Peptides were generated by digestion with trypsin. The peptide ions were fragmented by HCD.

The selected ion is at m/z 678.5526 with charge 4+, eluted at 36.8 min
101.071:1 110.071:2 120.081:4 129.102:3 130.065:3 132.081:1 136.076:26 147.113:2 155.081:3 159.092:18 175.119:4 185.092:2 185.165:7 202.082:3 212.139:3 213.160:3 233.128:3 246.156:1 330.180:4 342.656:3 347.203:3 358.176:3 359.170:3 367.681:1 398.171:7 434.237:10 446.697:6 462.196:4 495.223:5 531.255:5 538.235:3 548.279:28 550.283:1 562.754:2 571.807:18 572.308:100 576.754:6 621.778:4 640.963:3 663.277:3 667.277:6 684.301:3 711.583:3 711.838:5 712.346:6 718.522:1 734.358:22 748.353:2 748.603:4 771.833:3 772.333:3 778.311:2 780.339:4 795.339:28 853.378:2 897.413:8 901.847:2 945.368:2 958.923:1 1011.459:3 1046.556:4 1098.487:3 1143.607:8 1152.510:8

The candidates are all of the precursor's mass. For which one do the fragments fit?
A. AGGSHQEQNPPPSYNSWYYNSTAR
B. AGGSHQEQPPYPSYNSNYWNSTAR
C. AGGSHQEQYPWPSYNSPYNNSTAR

B: AGGSHQEQPPYPSYNSNYWNSTAR. Ion types: b and y; matched: 11 for A, 20 for B and 10 for C.

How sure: 99%
Explained peaks: 101.071 [a2] | 110.071 [Imm-H] | 136.076 [Imm-Y] | 159.092 [Imm-W] | 175.119 [y1] | 185.092 [int PS] | 202.082 [int NS] | 246.156 [y2] | 330.180 [y3-NH3] | 347.203 [y3] | 358.176 [int PPY] | 359.170 [y6-NH3++] | 367.681 [y6++] | 398.171 [b8++] | 434.237 [y4] | 446.697 [b9++] | 462.196 [int PSYN] | 495.223 [b10++] | 531.255 [y5-NH3] | 538.235 [b6] | 548.279 [y5] | 576.754 [b11++] | 667.277 [b7] | 734.358 [y6] | 771.833 [y13-NH3++] | 772.333 [y13-NH3++ isotope] | 778.311 [b8-NH3] | 780.339 [y13++] | 795.339 [b8] | 853.378 [y14-NH3++] | 897.413 [y7] | 958.923 [y16++] | 1011.459 [y8] | 1098.487 [y9] | 1152.510 [b11]